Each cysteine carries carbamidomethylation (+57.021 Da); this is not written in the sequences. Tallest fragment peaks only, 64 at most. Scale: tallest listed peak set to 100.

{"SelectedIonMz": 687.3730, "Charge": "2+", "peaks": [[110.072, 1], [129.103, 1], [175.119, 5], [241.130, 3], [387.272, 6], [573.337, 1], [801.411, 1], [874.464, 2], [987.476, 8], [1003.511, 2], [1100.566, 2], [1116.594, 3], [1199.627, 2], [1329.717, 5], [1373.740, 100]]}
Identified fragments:
175.119 → y1
241.130 → b2-NH3
387.272 → y3
573.337 → y5
801.411 → b7
874.464 → y8
987.476 → b9
1003.511 → y9
1100.566 → b10
1116.594 → y10
1199.627 → b11
1373.740 → prec
Call: TRLETAEADIVR (confident)
Mods: none
Molecular formula: C57H100N18O21
Calculated mass: 1372.7310 Da
Share of listed intensity explained: 95%
Bonds covered: 7 of 11
Protein: Valine--tRNA ligase (valS, A0ABY3Z8G7)
Position in protein: 859-870
Species: Streptomyces rimosus
Neutral mass: 1372.731 Da
Order not shown by the fragments: T1-R2, T5-E7, A8-D9

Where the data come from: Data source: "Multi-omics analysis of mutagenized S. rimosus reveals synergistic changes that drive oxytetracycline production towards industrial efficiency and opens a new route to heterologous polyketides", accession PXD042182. The specimen is from Streptomyces rimosus subsp. rimosus. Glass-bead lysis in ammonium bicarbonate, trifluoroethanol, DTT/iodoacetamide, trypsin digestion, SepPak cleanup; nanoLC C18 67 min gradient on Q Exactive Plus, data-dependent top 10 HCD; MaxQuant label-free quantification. Sample details: material: cells. Cleavage enzyme: trypsin. Charge deconvolution was applied to those fragments whose charge was readable.